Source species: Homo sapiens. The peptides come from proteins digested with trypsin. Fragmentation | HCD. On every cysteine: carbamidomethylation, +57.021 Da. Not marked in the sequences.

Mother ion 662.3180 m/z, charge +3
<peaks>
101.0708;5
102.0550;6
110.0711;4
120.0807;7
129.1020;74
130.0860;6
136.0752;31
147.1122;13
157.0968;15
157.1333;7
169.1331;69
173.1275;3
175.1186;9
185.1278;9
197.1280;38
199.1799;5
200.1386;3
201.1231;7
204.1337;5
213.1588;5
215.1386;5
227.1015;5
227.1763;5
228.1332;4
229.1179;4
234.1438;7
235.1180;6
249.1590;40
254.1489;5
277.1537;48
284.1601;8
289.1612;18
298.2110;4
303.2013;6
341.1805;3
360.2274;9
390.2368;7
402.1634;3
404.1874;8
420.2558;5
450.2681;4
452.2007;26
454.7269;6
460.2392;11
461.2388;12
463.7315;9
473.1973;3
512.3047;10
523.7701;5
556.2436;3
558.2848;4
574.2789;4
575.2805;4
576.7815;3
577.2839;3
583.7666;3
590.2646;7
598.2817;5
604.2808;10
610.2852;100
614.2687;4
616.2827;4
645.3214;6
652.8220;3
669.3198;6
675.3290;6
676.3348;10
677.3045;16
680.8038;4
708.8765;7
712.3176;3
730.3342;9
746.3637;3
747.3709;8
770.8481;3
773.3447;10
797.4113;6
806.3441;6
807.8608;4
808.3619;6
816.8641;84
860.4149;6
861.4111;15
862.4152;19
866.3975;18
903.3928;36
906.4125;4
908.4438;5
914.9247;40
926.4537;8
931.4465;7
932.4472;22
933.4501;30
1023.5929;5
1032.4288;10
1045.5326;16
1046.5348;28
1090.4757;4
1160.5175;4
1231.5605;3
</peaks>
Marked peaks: {"175.12": "y1 +R", "289.16": "y3 +GG", "404.19": "y4 +D", "590.26": "y5 +W", "677.30": "y6 +S", "806.34": "y7 +E", "903.39": "y8 +P", "452.20": "y8^2", "1032.43": "y9 +E", "1160.52": "y10 +K", "1231.56": "y11 +A", "616.28": "y11^2", "680.80": "y12^2 +E", "773.34": "y14^2 +GQ", "816.86": "y15^2 +S", "866.40": "y16^2 +V", "914.92": "y17^2 +P", "610.29": "y17^3", "157.10": "b2 +GV", "254.15": "b3 +P", "807.86": "y15-H2O^2", "906.41": "y17-NH3^2", "129.10": "a2", "284.16": "PVS internal", "341.18": "PVSG internal", "402.16": "SGQE internal", "598.28": "PVSGQE internal", "101.07": "immonium Q", "102.06": "immonium E", "808.36": "y15-H2O^2 iso1"}
Putative peptide: GVPVSGQEAKEPESWDGGR
Assignment confidence: 0.99
Formula: C84H129N25O31
Matched intensity: 44%
Backbone bonds with an ion: 15 of 18
Observed mass: 1983.932 Da
Residues the ladder does not order: G1-V2, G6-Q7